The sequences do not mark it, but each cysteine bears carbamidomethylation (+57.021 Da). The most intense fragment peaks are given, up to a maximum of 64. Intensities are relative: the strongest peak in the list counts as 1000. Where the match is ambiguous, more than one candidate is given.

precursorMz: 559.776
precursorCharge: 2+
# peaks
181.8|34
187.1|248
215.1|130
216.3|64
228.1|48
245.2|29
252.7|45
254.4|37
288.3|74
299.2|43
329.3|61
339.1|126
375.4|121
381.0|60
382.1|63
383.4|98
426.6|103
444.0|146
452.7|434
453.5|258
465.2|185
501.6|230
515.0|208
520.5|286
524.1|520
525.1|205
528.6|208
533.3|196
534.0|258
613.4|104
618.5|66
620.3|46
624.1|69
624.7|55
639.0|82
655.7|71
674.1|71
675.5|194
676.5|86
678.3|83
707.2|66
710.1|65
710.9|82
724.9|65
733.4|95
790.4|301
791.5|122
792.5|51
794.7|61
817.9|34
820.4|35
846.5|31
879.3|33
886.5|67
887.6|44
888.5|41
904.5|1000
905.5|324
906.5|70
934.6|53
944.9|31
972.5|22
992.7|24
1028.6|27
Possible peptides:
- TLNDGNESLR, probability 0.99
Explained intensity: 41%
Backbone bonds with an ion: 6 of 9
Neutral mass: 1117.537 Da
Assigned peaks: 187.1 (a2) | 215.1 (b2) | 288.3 (y2) | 329.3 (b3) | 375.4 (y3) | 444.0 (y8-H2O++ or b4) | 452.7 (y8++) | 618.5 (y5) | 675.5 (y6) | 676.5 (y6 isotope) | 790.4 (y7) | 791.5 (y7 isotope) | 886.5 (y8-H2O) | 904.5 (y8) | 905.5 (y8 isotope)

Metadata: The sample under study is from Arabidopsis thaliana. Digestion of the proteins employed trypsin. MS instrument: LTQ Orbitrap Velos. Fragment tolerance: 0.5 m/z.